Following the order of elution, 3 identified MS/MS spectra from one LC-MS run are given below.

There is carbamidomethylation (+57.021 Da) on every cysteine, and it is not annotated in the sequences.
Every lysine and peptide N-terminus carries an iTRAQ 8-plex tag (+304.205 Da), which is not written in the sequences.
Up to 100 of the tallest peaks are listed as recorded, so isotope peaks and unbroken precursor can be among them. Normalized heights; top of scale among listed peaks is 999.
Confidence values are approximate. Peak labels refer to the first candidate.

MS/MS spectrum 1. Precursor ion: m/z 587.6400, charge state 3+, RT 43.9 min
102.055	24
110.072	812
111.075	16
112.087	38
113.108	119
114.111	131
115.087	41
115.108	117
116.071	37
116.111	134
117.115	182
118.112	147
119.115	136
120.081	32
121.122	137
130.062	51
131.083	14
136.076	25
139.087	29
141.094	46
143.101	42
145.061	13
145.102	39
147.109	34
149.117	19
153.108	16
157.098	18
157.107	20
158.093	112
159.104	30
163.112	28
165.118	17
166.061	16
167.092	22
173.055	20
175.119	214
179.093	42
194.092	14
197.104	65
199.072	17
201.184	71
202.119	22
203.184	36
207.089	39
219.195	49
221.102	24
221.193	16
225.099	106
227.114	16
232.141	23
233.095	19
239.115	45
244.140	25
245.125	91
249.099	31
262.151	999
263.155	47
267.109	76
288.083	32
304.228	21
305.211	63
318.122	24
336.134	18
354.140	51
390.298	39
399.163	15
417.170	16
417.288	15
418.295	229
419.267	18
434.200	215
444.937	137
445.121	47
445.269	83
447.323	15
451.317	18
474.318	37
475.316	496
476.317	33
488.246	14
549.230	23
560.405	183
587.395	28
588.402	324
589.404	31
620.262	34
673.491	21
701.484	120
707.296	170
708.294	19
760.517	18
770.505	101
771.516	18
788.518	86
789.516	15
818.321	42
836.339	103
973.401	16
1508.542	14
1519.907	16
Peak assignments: 175.119: y1 +R, 262.151: y2 +S, 434.200: y4 +GD, 549.230: y5 +D, 620.262: y6 +A, 707.296: y7 +S, 836.339: y8 +E, 973.401: y9 +H, 418.295: b1 +L, 475.316: b2 +G, 701.484: b4 +LL, 788.518: b5 +S, 157.107: y1-H2O, 158.093: y1-NH3, 244.140: y2-H2O, 245.125: y2-NH3, 417.170: y4-NH3, 818.321: y8-H2O, 770.505: b5-H2O, 390.298: a1, 447.323: a2, 560.405: a3, 673.491: a4, 760.517: a5, 145.061: int. DG-CO, 173.055: int. DG, 197.104: int. SH-CO, 207.089: int. SH-H2O, 225.099: int. SH, 239.115: int. HE-CO, 249.099: int. HE-H2O, 267.109: int. HE, 288.083: int. DGD, 336.134: int. SHE-H2O, 354.140: int. SHE, 102.055: Imm-E, 110.072: Imm-H, 112.087: Imm-R-NH3, 305.211: whole tag, 113.108: reporter, 114.111: reporter, 115.108: reporter, 116.111: reporter, 117.115: reporter, 118.112: reporter, 119.115: reporter, 121.122: reporter, 111.075: Imm-H isotope, 263.155: y2 isotope, 476.317: b2 isotope, 708.294: y7 isotope, 771.516: b5-H2O isotope, 789.516: b5 isotope
Call: LGLLSHESADGDSR
Certainty: 0.99
Other contenders: none
Share of listed intensity explained: 78%

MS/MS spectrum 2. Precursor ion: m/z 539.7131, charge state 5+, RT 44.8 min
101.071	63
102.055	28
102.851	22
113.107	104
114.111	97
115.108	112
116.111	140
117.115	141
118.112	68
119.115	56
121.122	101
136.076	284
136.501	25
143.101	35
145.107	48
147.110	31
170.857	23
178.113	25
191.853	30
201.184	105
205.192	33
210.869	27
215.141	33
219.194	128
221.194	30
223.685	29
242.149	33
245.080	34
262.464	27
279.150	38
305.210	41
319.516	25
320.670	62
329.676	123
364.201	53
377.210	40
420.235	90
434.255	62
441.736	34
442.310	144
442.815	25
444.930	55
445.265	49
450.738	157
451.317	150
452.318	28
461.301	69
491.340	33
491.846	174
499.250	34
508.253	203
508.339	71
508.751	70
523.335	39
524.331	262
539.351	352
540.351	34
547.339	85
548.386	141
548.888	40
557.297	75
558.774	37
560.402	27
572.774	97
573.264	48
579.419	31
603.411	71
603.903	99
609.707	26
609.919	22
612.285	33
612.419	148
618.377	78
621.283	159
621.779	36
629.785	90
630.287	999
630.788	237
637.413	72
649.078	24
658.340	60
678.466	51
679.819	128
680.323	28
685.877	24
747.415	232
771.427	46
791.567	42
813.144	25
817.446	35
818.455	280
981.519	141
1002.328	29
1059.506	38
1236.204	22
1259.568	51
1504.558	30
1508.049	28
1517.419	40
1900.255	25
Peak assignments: 451.317: y1 +K, 442.310: y2++ +K, 491.846: y3++ +V, 548.386: y4++ +I, 612.419: y5++ +Q, 420.235: b1 +D, 557.297: b2 +H, 279.150: b2++, 658.340: b3 +T, 329.676: b3++, 771.427: b4 +L, 450.738: b5++ +E, 508.253: b6++ +D, 572.774: b7++ +E, 1259.568: b8 +D, 630.287: b8++, 679.819: b9++ +V, 603.903: y5-NH3++, 320.670: b3-H2O++, 377.210: b4-H2O++, 441.736: b5-H2O++, 499.250: b6-H2O++, 621.283: b8-H2O++, 215.141: int. TL, 242.149: int. IQ, 245.080: int. ED, 101.071: Imm-Q, 102.055: Imm-E, 305.210: whole tag, 113.107: reporter, 114.111: reporter, 115.108: reporter, 116.111: reporter, 117.115: reporter, 118.112: reporter, 119.115: reporter, 121.122: reporter, 442.815: y2++ isotope, 452.318: y1 isotope, 508.751: b6++ isotope, 548.888: y4++ isotope, 621.779: b8-H2O++ isotope, 630.788: b8++ isotope, 680.323: b9++ isotope
Call: DHTLEDEDVIQIVKK
Certainty: 0.99
Other contenders: none
Share of listed intensity explained: 56%

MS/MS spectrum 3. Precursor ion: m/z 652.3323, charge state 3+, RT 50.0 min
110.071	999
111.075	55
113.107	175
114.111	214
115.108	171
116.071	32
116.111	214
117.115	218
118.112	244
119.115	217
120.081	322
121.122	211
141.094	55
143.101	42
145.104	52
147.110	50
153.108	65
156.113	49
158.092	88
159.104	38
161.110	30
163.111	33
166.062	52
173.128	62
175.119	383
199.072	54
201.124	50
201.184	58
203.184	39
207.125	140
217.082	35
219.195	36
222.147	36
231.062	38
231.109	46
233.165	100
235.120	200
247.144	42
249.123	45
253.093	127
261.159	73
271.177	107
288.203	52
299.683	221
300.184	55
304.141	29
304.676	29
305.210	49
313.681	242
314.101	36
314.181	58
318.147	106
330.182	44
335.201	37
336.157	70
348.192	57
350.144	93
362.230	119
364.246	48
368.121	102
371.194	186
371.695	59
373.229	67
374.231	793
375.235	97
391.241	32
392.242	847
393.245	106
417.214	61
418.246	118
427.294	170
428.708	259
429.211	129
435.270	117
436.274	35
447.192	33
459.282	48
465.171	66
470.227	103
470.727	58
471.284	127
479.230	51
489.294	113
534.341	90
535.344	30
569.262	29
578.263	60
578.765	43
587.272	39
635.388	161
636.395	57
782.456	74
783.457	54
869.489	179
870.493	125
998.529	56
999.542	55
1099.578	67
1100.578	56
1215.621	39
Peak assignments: 175.119: y1 +R, 288.203: y2 +L, 435.270: y3 +F, 534.341: y4 +V, 635.388: y5 +T, 782.456: y6 +F, 869.489: y7 +S, 998.529: y8 +E, 1099.578: y9 +T, 392.242: b1 +S, 489.294: b2 +P, 313.681: b3++ +H, 371.194: b4++ +D, 428.708: b5++ +D, 479.230: b6++ +T, 587.272: b8++ +ES, 158.092: y1-NH3, 271.177: y2-NH3, 418.246: y3-NH3, 471.284: b2-H2O, 304.676: b3-H2O++, 470.227: b6-H2O++, 578.263: b8-H2O++, 364.246: a1, 173.128: int. TV-CO, 199.072: int. DT-H2O, 201.124: int. TV, 207.125: int. PH-CO, 217.082: int. DT, 231.062: int. DD, 231.109: int. FT-H2O, 233.165: int. FL-CO, 235.120: int. PH, 247.144: int. VF, 249.123: int. FT, 253.093: int. HD, 261.159: int. FL, 318.147: int. SFT-H2O, 330.182: int. FTV-H2O, 336.157: int. SFT, 348.192: int. FTV, 350.144: int. PHD, 368.121: int. HDD, 465.171: int. PHDD, 110.071: Imm-H, 305.210: whole tag, 113.107: reporter, 114.111: reporter, 115.108: reporter, 116.111: reporter, 117.115: reporter, 118.112: reporter, 119.115: reporter, 121.122: reporter, 111.075: Imm-H isotope, 314.181: b3++ isotope, 371.695: b4++ isotope, 393.245: b1 isotope, 429.211: b5++ isotope, 436.274: y3 isotope, 470.727: b6-H2O++ isotope, 535.344: y4 isotope, 578.765: b8-H2O++ isotope, 636.395: y5 isotope, 783.457: y6 isotope, 870.493: y7 isotope, 999.542: y8 isotope, 1100.578: y9 isotope
Call: SPHDDTESFTVFLR
Certainty: 0.99
Other contenders: none
Share of listed intensity explained: 75%

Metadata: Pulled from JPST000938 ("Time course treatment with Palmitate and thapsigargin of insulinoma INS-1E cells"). The sample was taken from Rattus rattus. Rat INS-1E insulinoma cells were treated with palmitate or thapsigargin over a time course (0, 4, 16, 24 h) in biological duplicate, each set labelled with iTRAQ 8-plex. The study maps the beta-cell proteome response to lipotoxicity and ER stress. Conditions of this sample: material: INS-1E insulinoma cells; strain: INS-1E. Proteins were digested with trypsin. Instrument = LTQ Orbitrap Velos; fragmentation = HCD.